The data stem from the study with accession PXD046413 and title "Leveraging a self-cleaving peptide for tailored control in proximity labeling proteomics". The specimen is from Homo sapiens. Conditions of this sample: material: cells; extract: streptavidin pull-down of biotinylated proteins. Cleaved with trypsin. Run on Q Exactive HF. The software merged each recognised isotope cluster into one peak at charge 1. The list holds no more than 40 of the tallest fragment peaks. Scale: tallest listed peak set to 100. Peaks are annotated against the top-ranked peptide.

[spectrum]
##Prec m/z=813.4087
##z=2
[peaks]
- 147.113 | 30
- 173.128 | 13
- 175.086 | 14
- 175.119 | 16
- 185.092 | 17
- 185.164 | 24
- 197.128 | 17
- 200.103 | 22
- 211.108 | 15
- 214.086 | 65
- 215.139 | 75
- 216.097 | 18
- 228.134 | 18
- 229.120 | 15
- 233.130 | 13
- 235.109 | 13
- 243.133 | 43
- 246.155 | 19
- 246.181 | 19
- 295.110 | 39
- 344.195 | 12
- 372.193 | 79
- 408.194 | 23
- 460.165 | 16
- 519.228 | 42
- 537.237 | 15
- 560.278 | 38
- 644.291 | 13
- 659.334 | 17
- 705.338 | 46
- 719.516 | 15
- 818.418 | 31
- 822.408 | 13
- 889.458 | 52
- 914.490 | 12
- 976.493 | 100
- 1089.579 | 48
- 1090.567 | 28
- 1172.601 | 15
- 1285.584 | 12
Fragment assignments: 147.11 = y(1) +K | 246.18 = y(2) +V | 705.34 = y(6) | 818.42 = y(7) +L | 889.46 = y(8) +A | 976.49 = y(9) +S | 1089.58 = y(10) +L | 243.13 = b(2) +EI | 537.24 = b(4) +FM(ox) | 372.19 = b(3)-H2O | 519.23 = b(4)-H2O | 215.14 = a(2) | 216.10 = internal SQ | 295.11 = internal FM(ox) | 408.19 = internal IFM(ox) | 460.17 = internal SQED
Possible sequences:
1. EIFM(ox)LSALSQEDVK (confidence 99%)
Modified residues: oxidation on M4
Elemental formula: C71H116N16O25S
Monoisotopic mass: 1624.8018 Da
Bonds covered: 8 of 13
Precursor neutral mass: 1624.803 Da
Order not fixed by the main ion series: E1-I2, F3-M4, S9-D12